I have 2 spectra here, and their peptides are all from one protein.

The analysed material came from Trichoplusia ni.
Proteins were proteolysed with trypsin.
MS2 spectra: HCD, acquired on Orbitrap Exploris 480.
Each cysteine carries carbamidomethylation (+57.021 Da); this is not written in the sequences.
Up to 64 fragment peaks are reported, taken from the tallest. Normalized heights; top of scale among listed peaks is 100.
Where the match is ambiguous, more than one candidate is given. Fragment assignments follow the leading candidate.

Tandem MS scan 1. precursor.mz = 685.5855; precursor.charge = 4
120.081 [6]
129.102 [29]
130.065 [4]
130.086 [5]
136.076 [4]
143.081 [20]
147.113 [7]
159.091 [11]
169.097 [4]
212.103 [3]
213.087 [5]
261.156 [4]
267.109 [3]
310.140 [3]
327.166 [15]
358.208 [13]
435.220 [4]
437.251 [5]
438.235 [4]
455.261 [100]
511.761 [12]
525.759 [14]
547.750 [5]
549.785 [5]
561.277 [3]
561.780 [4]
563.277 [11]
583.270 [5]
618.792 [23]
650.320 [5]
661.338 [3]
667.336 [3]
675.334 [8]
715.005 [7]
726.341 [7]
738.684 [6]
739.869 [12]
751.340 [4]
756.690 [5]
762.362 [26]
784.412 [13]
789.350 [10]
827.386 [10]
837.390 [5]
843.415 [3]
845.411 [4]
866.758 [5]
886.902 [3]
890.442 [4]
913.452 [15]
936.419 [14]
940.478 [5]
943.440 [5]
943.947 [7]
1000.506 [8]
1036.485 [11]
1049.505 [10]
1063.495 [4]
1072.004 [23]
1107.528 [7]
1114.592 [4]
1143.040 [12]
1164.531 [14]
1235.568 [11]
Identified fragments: [(455.261, "y4+"), (129.102, "y1-H2O+"), (762.362, "b19+++"), (618.792, "b11++"), (143.081, "b2+"), (913.452, "b8+"), (525.759, "b9++"), (784.412, "b7+"), (358.208, "y3+"), (739.869, "b13-H2O++"), (1143.040, "b19++"), (159.091, "imm. W"), (675.334, "b12++"), (147.113, "y1+"), (120.081, "imm. F"), (130.086, "y1-NH3+"), (213.087, "internal-DP"), (437.251, "y4-H2O+"), (845.411, "y14++"), (438.235, "y4-NH3+"), (261.156, "y2+"), (561.780, "b10++ 13C"), (212.103, "internal-PN"), (310.140, "internal-DPP"), (561.277, "b10++"), (267.109, "internal-EH")]
ID: AAAWIRDEHADLFTTREWDPPNK
Probability: 99%

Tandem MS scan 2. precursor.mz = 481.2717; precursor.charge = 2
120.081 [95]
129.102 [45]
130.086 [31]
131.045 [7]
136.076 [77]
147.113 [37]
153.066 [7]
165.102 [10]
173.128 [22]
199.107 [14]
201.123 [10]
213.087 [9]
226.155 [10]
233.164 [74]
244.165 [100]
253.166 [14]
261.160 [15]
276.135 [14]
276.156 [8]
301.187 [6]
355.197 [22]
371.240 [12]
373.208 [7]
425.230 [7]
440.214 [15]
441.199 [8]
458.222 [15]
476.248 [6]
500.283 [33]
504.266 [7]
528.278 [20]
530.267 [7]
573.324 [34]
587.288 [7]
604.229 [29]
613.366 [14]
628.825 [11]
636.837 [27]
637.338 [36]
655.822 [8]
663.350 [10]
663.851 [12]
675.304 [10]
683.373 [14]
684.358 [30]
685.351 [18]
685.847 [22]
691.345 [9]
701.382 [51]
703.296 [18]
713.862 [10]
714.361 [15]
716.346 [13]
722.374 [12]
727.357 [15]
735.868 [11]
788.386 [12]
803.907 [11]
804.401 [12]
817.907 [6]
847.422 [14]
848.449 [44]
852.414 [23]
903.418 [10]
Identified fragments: [(244.165, "y2+"), (120.081, "imm. F"), (233.164, "a2+"), (701.382, "y6+"), (129.102, "y1-H2O+"), (848.449, "y7+"), (147.113, "y1+"), (573.324, "y5+"), (130.086, "y1-NH3+"), (684.358, "y6-NH3+"), (355.197, "y3-H2O+"), (173.128, "internal-SL-CO"), (458.222, "internal-QSLE"), (261.160, "b2+"), (276.135, "internal-FQ"), (683.373, "y6-H2O+"), (226.155, "y2-H2O+"), (201.123, "internal-SL"), (373.208, "y3+"), (476.248, "b4+")]
ID: IFQSLEPK
Probability: 99%

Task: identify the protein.
Protein PTCD3 homolog, mitochondrial-like (LOC113508484, A0A7E5X4M0).

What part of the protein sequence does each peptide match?
AAAWIRDEHADLFTTREWDPPNK (98-120), IFQSLEPK (229-236).

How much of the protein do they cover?
31/714 residues (4%).